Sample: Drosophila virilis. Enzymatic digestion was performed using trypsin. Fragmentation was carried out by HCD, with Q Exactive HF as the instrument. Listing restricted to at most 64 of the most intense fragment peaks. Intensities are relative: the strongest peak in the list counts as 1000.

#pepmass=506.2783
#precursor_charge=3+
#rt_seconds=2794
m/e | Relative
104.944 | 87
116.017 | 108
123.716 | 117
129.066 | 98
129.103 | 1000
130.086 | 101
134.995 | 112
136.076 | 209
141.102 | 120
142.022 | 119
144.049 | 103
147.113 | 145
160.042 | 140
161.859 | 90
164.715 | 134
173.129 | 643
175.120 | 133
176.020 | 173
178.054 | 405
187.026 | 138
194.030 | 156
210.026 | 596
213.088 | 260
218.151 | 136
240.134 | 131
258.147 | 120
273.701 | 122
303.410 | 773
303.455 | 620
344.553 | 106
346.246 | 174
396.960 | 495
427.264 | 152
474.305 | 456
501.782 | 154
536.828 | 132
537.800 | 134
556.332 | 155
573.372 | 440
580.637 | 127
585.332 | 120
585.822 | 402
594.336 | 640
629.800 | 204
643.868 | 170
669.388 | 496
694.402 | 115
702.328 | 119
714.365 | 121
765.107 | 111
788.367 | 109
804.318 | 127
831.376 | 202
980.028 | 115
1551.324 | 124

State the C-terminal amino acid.
K (lysine).

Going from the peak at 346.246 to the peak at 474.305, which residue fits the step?
The match is glutamine (Q): gap 128.059, residue mass 128.059.

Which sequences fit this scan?
[Acetyl]-STVDKEELVQKAK
Certainty: 99%

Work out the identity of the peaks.
129.103 is y1-H2O, 130.086 is y1-NH3, 147.113 is y1, 213.088 is b2-H2O, 218.151 is y2, 346.246 is y3, 474.305 is y4, 536.828 is y9++, 573.372 is y5, 585.332 is y10-H2O++, 585.822 is y10-NH3++, 594.336 is y10++, 643.868 is y11++, 694.402 is y12++, 702.328 is b6, 831.376 is b7

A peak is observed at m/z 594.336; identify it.
m/z 594.336 is assigned as y10++, that is, the last 10 residues (DKEELVQKAK), charge 2+.

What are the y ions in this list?
y1, y2, y3, y4, y5, y9, y10, y11 and y12.

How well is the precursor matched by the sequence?
The computed m/z is 506.2788; the error is therefore -0.9 ppm.

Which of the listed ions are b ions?
b6 and b7.